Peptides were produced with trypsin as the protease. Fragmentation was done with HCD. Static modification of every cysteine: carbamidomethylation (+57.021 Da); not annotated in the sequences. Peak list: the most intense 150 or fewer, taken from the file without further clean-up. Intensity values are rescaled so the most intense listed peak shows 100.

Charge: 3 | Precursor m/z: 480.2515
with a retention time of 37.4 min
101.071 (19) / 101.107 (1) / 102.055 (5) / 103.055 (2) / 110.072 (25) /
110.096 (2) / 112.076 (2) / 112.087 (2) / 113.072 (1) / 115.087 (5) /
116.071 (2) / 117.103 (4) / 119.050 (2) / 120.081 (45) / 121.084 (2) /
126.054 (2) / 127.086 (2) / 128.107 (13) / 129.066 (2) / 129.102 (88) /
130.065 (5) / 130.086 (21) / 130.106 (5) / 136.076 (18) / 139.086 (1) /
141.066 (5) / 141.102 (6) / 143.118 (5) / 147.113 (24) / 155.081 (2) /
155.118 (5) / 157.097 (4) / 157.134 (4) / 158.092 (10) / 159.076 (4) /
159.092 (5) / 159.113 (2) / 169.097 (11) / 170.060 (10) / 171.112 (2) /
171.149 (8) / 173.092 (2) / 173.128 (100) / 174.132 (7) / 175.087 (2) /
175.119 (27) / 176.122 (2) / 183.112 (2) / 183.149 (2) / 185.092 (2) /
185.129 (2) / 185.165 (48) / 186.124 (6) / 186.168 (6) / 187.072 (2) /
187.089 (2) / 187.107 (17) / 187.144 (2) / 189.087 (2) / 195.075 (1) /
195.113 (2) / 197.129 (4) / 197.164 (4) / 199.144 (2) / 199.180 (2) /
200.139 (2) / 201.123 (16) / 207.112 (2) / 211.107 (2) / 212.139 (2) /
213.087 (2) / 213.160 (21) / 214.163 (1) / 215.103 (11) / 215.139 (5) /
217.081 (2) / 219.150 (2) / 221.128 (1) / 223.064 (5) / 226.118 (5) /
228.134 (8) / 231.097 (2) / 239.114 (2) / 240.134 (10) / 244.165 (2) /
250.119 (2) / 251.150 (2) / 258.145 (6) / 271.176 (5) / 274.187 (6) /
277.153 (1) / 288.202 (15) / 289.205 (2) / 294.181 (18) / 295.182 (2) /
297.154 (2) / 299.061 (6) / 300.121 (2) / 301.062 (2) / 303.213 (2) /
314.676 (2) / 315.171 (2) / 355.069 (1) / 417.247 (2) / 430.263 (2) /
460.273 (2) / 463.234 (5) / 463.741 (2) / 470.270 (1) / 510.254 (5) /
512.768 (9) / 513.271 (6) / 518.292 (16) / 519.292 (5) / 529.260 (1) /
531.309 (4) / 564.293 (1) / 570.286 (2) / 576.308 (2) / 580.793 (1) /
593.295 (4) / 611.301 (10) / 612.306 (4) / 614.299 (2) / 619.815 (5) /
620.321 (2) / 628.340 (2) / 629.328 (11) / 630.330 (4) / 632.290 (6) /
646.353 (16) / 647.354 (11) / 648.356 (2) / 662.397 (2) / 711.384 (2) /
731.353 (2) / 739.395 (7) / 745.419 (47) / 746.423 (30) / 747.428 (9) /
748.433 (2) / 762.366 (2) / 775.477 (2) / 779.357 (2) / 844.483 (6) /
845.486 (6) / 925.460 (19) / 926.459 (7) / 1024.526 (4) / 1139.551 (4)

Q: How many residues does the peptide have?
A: 13 residues in total.

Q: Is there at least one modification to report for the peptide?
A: None to report.

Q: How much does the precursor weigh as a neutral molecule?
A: Take the m/z, subtract 1.00728, multiply what remains by 3, and you get 1437.733 Da.

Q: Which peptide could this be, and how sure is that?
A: TVVDVGEKTSEFK
Match probability: 99%

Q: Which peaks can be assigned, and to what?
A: immonium K (101.107) | immonium E (102.055) | immonium F (120.081) | immonium F 13C (121.084) | y1-H2O (129.102) | y1-NH3 (130.086) | y1-H2O 13C (130.106) | y1 (147.113) | a2 (173.128) | a2 13C (174.132) | b2-H2O (183.112) | b2 (201.123) | y2-NH3 (277.153) | y2 (294.181) | y2 13C (295.182) | y8++ (463.234) | y4 (510.254) | y9++ (512.768) | y9++ 13C (513.271) | y10++ (570.286) | y5-H2O (593.295) | y5 (611.301) | y5 13C (612.306) | y11++ (619.815) | y11++ 13C (620.321) | y6 (739.395) | y8 (925.460) | y8 13C (926.459) | y9 (1024.526) | y10 (1139.551)